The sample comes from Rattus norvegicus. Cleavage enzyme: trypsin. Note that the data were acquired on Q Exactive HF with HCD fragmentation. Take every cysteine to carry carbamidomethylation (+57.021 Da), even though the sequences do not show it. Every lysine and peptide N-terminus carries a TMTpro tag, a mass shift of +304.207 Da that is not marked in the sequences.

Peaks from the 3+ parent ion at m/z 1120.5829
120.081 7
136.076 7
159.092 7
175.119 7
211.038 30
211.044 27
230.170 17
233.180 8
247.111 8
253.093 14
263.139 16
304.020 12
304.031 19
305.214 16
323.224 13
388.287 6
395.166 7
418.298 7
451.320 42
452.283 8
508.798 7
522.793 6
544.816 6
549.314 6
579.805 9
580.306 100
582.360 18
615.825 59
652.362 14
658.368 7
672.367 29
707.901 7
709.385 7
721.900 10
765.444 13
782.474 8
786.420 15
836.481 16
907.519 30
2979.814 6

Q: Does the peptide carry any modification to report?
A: None.

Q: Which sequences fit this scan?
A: FEALAAHDALVELSGAMNTTACSLMK 99%

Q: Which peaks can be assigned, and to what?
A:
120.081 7 Imm-F
136.076 7 ?
159.092 7 ?
175.119 7 ?
211.038 30 ?
211.044 27 ?
230.170 17 ?
233.180 8 ?
247.111 8 ?
253.093 14 HD internal
263.139 16 ?
304.020 12 ?
304.031 19 ?
305.214 16 tag ion
323.224 13 ?
388.287 6 ?
395.166 7 AAHD internal
418.298 7 ?
451.320 42 y1+
452.283 8 b1+
508.798 7 ?
522.793 6 b7++
544.816 6 ?
549.314 6 ?
579.805 9 ?
580.306 100 b8++
582.360 18 y2+
615.825 59 b9++
652.362 14 b3+
658.368 7 ?
672.367 29 b10++
707.901 7 ?
709.385 7 ?
721.900 10 b11++
765.444 13 b4+
782.474 8 y4+
786.420 15 b12++
836.481 16 b5+
907.519 30 b6+
2979.814 6 ?